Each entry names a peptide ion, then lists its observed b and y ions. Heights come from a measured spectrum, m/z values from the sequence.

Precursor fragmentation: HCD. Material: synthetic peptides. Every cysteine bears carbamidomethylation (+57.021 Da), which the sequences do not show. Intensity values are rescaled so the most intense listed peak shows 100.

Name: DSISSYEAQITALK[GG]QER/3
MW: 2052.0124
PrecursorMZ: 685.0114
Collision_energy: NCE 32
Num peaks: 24
175.119 9 y1+
203.066 18 b2+
304.162 6 y2+
316.150 7 b3+
394.225 3 y5++
403.182 6 b4+
429.743 2 y6++
432.220 19 y3+
480.267 3 y7++
536.809 3 y8++
600.838 2 y9++
636.357 4 y10++
674.358 30 y4+
700.878 3 y11++
782.410 3 y12++
787.442 31 y5+
825.926 2 y13++
858.479 41 y6+
869.442 4 y14++
959.527 100 y7+
1072.611 48 y8+
1200.670 25 y9+
1271.707 19 y10+
1400.749 5 y11+

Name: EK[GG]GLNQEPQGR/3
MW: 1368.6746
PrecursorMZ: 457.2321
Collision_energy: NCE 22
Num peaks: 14
229.130 18 y4++
232.140 2 y2+
328.672 2 b5++
357.680 1 y6++
360.199 2 y3+
372.188 1 b2+
392.701 7 b6++
457.252 100 y4+
542.293 2 b4+
586.294 9 y5+
656.336 4 b5+
714.353 2 y6+
784.395 9 b6+
913.437 3 b7+

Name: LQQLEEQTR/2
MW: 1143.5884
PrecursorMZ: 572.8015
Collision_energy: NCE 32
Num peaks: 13
175.119 10 y1+
242.150 46 b2+
276.167 7 y2+
370.208 15 b3+
388.201 2 y6++
404.225 11 y3+
452.230 2 y7++
483.293 2 b4+
533.268 23 y4+
662.310 44 y5+
775.394 54 y6+
903.453 100 y7+
1031.512 3 y8+

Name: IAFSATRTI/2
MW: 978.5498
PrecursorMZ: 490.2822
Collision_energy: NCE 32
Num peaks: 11
132.102 4 y1+
185.128 45 b2+
332.197 4 b3+
389.251 2 y3+
398.222 4 y7++
490.298 28 y4+
561.336 42 y5+
648.367 82 y6+
795.436 100 y7+
848.462 4 b8+
866.473 62 y8+

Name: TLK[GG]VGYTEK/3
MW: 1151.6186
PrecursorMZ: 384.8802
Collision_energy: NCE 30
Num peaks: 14
147.113 59 y1+
189.105 2 y3++
215.139 33 b2+
229.142 7 b3++
270.637 2 y4++
276.155 16 y2+
377.203 44 y3+
457.277 26 b3+
469.751 6 y7++
526.293 3 y8++
540.266 17 y4+
597.288 100 y5+
613.367 2 b5+
696.356 46 y6+

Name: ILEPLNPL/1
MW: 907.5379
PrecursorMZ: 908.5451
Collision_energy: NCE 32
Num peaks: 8
227.175 59 b2+
229.155 100 y2+
343.198 71 y3+
356.218 33 b3+
453.271 25 b4+
553.334 100 y5+
566.355 33 b5+
680.398 43 b6+

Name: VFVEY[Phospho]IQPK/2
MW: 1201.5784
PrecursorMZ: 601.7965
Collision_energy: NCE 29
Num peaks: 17
147.113 1 y1+
244.166 16 y2+
247.144 63 b2+
346.213 5 b3+
372.224 4 y3+
429.194 3 y6++
475.255 1 b4+
478.728 34 y7++
485.308 6 y4+
552.262 12 y8++
718.285 3 b5+
728.338 22 y5+
831.369 1 b6+
857.380 63 y6+
956.449 100 y7+
959.427 1 b7+
1103.517 13 y8+

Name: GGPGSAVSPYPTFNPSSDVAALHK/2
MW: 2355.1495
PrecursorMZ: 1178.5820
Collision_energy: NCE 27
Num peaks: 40
147.113 1 y1+
212.103 6 b3+
269.124 13 b4+
284.172 43 y2+
356.156 13 b5+
397.256 17 y3+
427.194 38 b6+
468.293 17 y4+
526.262 67 b7+
539.330 18 y5+
613.294 92 b8+
638.398 20 y6+
710.347 7 b9+
742.381 22 y14++
753.425 4 y7+
840.457 8 y8+
872.439 28 y16++
873.410 73 b10+
915.955 61 y17++
927.489 4 y9+
965.489 15 y18++
970.463 5 b11+
1001.007 10 y19++
1024.542 73 y10+
1105.529 15 b23++
1121.561 44 y22++
1138.585 35 y11+
1218.579 17 b13+
1285.654 11 y12+
1332.622 19 b14+
1386.701 5 y13+
1483.754 99 y14+
1516.707 3 b16+
1646.817 9 y15+
1718.766 5 b18+
1743.870 100 y16+
1830.902 71 y17+
1888.871 3 b20+
1929.970 11 y18+
1959.908 4 b21+

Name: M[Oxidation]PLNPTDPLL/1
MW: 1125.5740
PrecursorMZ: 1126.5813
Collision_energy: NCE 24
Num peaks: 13
245.095 2 b2+
342.239 9 y3+
358.180 3 b3+
457.266 2 y4+
472.222 32 b4+
569.275 2 b5+
655.366 50 y6+
670.323 10 b6+
769.409 27 y7+
785.350 100 b7+
882.493 7 y8+
979.546 3 y9+
995.487 19 b9+

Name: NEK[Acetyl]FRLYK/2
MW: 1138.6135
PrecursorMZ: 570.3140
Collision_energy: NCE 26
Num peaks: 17
147.113 60 y1+
244.093 33 b2+
310.176 35 y2+
359.188 7 b5++
414.198 41 b3+
415.730 10 b6++
423.260 13 y3+
448.771 60 y6++
497.261 8 b7++
513.293 54 y7++
579.361 28 y4+
717.368 23 b5+
726.430 83 y5+
830.452 47 b6+
896.535 100 y6+
993.515 83 b7+
1025.578 10 y7+